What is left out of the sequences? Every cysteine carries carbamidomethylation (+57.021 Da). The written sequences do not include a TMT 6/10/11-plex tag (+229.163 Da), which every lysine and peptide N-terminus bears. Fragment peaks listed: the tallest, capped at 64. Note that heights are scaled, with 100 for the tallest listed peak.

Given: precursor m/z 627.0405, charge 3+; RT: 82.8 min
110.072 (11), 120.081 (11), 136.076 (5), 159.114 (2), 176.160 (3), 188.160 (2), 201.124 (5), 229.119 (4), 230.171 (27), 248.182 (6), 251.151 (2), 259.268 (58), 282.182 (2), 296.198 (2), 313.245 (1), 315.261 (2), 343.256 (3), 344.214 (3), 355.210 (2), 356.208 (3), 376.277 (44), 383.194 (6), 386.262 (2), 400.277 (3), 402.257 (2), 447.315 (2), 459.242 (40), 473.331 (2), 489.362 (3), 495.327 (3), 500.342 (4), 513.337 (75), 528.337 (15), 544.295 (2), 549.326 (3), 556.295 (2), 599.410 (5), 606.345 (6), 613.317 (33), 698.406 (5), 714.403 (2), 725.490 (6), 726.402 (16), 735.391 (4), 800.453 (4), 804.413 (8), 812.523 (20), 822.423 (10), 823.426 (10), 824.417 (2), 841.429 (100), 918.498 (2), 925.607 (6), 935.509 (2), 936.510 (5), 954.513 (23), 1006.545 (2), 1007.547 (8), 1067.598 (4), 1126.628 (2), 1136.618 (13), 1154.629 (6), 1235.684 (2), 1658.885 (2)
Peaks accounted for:
- y1, 376.277
- y2, 513.337
- y4, 725.490
- y5, 812.523
- y6, 925.607
- b1, 344.214
- b2, 459.242
- b3, 556.295
- b4, 613.317
- b5, 726.402
- b6, 841.429
- b7, 954.513
- b8, 1067.598
- b9, 1154.629
- y2-H2O, 495.327
- b6-H2O, 823.426
- b7-H2O, 936.510
- b9-H2O, 1136.618
- b10-H2O, 1235.684
- a5, 698.406
- a9, 1126.628
- internal LS, 201.124
- internal ID, 229.119
- internal IH, 251.151
- internal DPGI, 383.194
- immonium H, 110.072
- intact tag, 230.171
First choice: NDPGIDILSVIHK (prob. 99%)
Monoisotopic mass: 1878.0980 Da | Error: +0.9 ppm | Bond coverage: 11 of 12 | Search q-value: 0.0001 | Taxon: Bacillus subtilis | Order not fixed by the main ion series: V10-I11

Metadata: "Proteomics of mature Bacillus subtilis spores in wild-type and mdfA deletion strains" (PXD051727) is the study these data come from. Sampled organism(s): Bacillus subtilis PY79. Experimental condition: strain: PY79; material: mature spores; extract: high pH reversed-phase peptide fraction; fraction: 5. Peptides were generated by digestion with trypsin. Data were collected on Orbitrap Fusion.